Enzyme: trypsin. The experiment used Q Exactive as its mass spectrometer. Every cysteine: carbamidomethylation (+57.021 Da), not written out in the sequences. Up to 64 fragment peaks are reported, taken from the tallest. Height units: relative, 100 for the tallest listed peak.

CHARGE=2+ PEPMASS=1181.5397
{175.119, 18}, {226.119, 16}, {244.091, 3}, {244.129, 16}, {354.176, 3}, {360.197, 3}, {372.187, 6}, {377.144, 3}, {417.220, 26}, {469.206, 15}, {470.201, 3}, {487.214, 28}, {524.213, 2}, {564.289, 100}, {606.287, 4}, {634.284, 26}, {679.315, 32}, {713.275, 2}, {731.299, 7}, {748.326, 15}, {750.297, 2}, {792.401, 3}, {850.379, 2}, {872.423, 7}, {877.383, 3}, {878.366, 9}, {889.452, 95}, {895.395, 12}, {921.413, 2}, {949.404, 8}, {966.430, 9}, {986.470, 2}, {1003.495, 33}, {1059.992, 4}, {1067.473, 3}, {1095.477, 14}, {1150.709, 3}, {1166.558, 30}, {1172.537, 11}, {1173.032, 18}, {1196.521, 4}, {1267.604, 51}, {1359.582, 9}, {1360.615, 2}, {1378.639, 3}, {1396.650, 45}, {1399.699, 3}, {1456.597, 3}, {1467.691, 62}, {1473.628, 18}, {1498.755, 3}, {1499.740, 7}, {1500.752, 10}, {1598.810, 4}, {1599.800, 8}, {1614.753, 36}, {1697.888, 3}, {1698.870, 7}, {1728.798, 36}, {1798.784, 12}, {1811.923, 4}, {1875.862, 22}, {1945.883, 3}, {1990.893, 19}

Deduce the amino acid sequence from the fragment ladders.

Converting the precursor at m/z 1181.5397 (2+) to neutral mass gives 2361.065 Da.

Starting from water plus a proton (19.018), the y series reads from the C-terminus:
y1 175.119: +156.101 = R
y3 360.197: +185.078 = possibly A + N, or G + Q (order not shown)
y4 417.220: +57.023 = G
y5 564.289: +147.069 = F
y6 679.315: +115.026 = D
y7 792.401: +113.086 = L/I
y8 889.452: +97.051 = P
y9 1003.495: +114.043 = N
y10 1166.558: +163.063 = Y
y11 1267.604: +101.046 = T
y12 1396.650: +129.046 = E
y13 1467.691: +71.041 = A
y14 1614.753: +147.062 = F
y15 1728.798: +114.045 = N
y16 1875.862: +147.064 = F
y17 1990.893: +115.031 = D
Intact peptide (MH+) less the final y ion: 371.18 = a gap, not read here

For the b series, read from the N-terminus and start from a proton (1.007):
b? 244.091: +243.084 = possibly D + Q, or E + N, or G + W (order not shown)
b? 372.187: +128.096 = K
b? 487.214: +115.027 = D
b? 634.284: +147.070 = F
b? 748.326: +114.042 = N
b? 895.395: +147.069 = F
b? 966.430: +71.035 = A
b? 1095.477: +129.047 = E
b? 1196.521: +101.044 = T
b? 1359.582: +163.061 = Y
b? 1473.628: +114.046 = N
b? 1798.784: +325.156 = a gap, not read here

These singly charged ions give only part of the sequence: [243.084 Da]KDFNFAETYNPLDFG[185.078 Da]R. L is written for L/I.

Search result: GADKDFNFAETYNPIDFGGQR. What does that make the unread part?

243.084 Da is GAD, whose residues add up to 243.086.
185.078 Da is GQ, whose residues add up to 185.080.
Its calculated mass is 2361.066 Da, and the precursor gives 2361.065.

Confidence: almost certain
What each peak is:
  175.119 y1
  360.197 y3
  417.220 y4
  564.289 y5
  679.315 y6
  792.401 y7
  889.452 y8
  1003.495 y9
  1166.558 y10
  1267.604 y11
  1396.650 y12
  1467.691 y13
  1614.753 y14
  1728.798 y15
  1875.862 y16
  1990.893 y17
  1059.992 y18^2
  244.091 b3
  372.187 b4
  487.214 b5
  634.284 b6
  748.326 b7
  895.395 b8
  966.430 b9
  1095.477 b10
  1196.521 b11
  1359.582 b12
  1473.628 b13
  1798.784 b16
  872.423 y8-NH3
  986.470 y9-NH3
  1378.639 y12-H2O
  354.176 b4-H2O
  469.206 b5-H2O
  731.299 b7-NH3
  877.383 b8-H2O
  878.366 b8-NH3
  949.404 b9-NH3
  1456.597 b13-NH3
  606.287 a6
  1067.473 a10
  1172.537 precursor-H2O^2
  1173.032 precursor-NH3^2
  244.129 DK internal
  377.144 DFN internal
  524.213 DFNF internal